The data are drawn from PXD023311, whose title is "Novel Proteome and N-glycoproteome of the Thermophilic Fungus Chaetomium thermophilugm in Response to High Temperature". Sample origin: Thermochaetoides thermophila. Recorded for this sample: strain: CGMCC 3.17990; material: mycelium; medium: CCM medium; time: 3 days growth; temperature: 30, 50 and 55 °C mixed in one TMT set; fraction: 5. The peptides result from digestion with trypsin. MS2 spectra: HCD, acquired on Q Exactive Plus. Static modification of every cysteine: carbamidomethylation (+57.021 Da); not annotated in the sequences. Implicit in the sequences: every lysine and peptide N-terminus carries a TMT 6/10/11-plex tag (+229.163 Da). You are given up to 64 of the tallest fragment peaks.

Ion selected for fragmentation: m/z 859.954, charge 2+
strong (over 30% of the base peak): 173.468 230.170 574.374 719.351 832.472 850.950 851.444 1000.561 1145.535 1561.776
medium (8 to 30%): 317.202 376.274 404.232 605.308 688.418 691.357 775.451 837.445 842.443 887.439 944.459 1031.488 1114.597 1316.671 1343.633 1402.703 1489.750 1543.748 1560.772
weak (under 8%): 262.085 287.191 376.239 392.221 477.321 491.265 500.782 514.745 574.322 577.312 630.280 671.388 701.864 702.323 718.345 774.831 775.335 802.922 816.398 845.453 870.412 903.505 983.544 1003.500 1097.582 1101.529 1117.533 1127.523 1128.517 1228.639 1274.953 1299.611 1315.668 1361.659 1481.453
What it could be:
- SSSNNPAGSNPTK | 99%
Formula: C65[13C]8H121N19[15N]2O26; Monoisotopic mass: 1717.9001 Da; Intensity explained: 77%; Backbone bonds with an ion: 12 of 12; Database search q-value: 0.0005; Protein: Uncharacterized protein (CTHT_0070440, G0SHL3); Species: Chaetomium thermophilum; Observed mass: 1717.893 Da; Order taken from the database: none
Fragment matches:
230.17 → cleaved tag
317.20 → b(1)+
376.24 → a(2)+
376.27 → y(1)+
404.23 → b(2)+
477.32 → y(2)+
491.27 → b(3)+
500.78 → y(8)++
574.37 → y(3)+
577.31 → a(4)+
605.31 → b(4)+
671.39 → y(4)-NH3+
688.42 → y(4)+
691.36 → a(5)+
701.86 → y(12)++
702.32 → b(5)-NH3+
719.35 → b(5)+
775.45 → y(5)+
816.40 → b(6)+
832.47 → y(6)+
850.95 → precursor-H2O++
851.44 → precursor-NH3++
870.41 → b(7)-NH3+
887.44 → b(7)+
903.51 → y(7)+
944.46 → b(8)+
983.54 → y(8)-NH3+
1000.56 → y(8)+
1003.50 → a(9)+
1031.49 → b(9)+
1097.58 → y(9)-NH3+
1114.60 → y(9)+
1117.53 → a(10)+
1127.52 → b(10)-H2O+
1128.52 → b(10)-NH3+
1145.54 → b(10)+
1228.64 → y(10)+
1315.67 → y(11)+
1316.67 → y(11)+ isotope
1343.63 → b(12)+
1402.70 → y(12)+